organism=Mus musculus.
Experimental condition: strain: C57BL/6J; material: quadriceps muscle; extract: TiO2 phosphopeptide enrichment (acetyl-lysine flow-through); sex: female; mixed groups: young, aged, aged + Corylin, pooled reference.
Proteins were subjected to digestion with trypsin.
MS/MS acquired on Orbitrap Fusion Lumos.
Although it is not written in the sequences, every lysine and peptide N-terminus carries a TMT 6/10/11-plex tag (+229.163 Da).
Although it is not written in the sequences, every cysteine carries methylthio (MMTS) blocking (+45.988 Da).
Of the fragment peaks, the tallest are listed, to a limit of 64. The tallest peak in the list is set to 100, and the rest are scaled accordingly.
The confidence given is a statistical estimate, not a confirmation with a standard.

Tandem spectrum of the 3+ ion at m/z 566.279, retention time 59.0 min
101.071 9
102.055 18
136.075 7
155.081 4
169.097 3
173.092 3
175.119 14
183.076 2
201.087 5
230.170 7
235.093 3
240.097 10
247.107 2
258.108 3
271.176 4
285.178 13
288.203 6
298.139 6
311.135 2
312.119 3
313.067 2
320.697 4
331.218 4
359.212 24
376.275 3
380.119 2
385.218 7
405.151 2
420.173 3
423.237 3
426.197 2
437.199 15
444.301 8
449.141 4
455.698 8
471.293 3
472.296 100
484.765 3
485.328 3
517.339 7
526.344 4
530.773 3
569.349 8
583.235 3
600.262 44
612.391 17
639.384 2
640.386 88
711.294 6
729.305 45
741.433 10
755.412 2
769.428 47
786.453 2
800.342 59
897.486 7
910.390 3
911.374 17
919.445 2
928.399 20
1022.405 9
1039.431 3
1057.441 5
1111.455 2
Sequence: ELPAEQAEYCIR (99%)
Modifications: only the fixed ones
Molecular formula: C70[13C]4H118N17[15N]O23S2
Intensity explained: 88%
Bonds covered: 11 of 11
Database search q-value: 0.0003
Protein: Alpha-actinin-3 (Actn3, O88990)
Position in protein: 859-870
Observed mass: 1695.815 Da
Residues whose order the peaks leave open: none
Peak identities: 175.119 y1 +R, 288.203 y2 +I, 437.199 y3 +C, 600.262 y4 +Y, 729.305 y5 +E, 800.342 y6 +A, 928.399 y7 +Q, 1057.441 y8 +E, 359.212 b1 +E, 472.296 b2 +L, 569.349 b3 +P, 640.386 b4 +A, 769.428 b5 +E, 897.486 b6 +Q, 271.176 y2-NH3, 420.173 y3-NH3, 583.235 y4-NH3, 711.294 y5-H2O, 910.390 y7-H2O, 911.374 y7-NH3, 455.698 y7-H2O^2+, 1039.431 y8-H2O, 1111.455 y9-NH3, 331.218 a1, 444.301 a2, 612.391 a4, 741.433 a5, 169.097 internal PA, 173.092 internal AE-CO, 183.076 internal AE-H2O, 201.087 internal AE, 240.097 internal EQ-H2O, 258.108 internal EQ, 298.139 internal PAE, 313.067 internal YC, 426.197 internal PAEQ, 101.071 imm(Q), 102.055 imm(E), 136.075 imm(Y), 230.170 whole tag